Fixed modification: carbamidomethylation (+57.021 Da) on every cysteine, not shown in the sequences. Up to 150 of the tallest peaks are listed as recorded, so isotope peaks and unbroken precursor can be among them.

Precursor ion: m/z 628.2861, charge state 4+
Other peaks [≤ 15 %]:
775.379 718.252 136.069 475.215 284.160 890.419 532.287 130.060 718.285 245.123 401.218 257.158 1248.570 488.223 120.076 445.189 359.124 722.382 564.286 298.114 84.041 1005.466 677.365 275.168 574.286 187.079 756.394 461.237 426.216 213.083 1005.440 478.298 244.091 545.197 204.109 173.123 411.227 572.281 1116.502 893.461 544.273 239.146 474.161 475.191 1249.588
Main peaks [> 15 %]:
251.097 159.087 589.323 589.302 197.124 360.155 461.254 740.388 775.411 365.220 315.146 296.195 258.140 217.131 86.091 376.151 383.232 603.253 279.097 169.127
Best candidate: DYPVVSIEDPFDQDDWGAWQK
Confidence: 0.99
Mods: none
Molecular formula: C115H156N26O38
Theoretical neutral mass: 2509.1074 Da
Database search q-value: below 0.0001
Protein match: Alpha-enolase (ENO1, P06733)
Residues: 286-306
Protein's organism: Homo sapiens
Observed mass: 2509.115 Da
Stretches of unproven order: D1-Y2, S6-Q13, Q20-K21
Identified fragments: 257.158 = y(2)-H2O | 258.140 = y(2)-NH3 | 275.168 = y(2) | 279.097 = b(2) | 376.151 = b(3) | 461.254 = y(3) | 475.215 = b(4) | 532.287 = y(4) | 572.281 = y(5)-NH3 | 574.286 = b(5) | 589.302 = y(5) | 756.394 = b(7)-H2O | 775.379 = y(6) | 890.419 = y(7) | 1005.440 = y(8) | 1116.502 = y(19)++

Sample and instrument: The biological source of the sample is Homo sapiens. Sample conditions: strain: TIG-120; material: dermal fibroblast cells. Digestion of the proteins employed trypsin. Data were collected on TripleTOF 5600.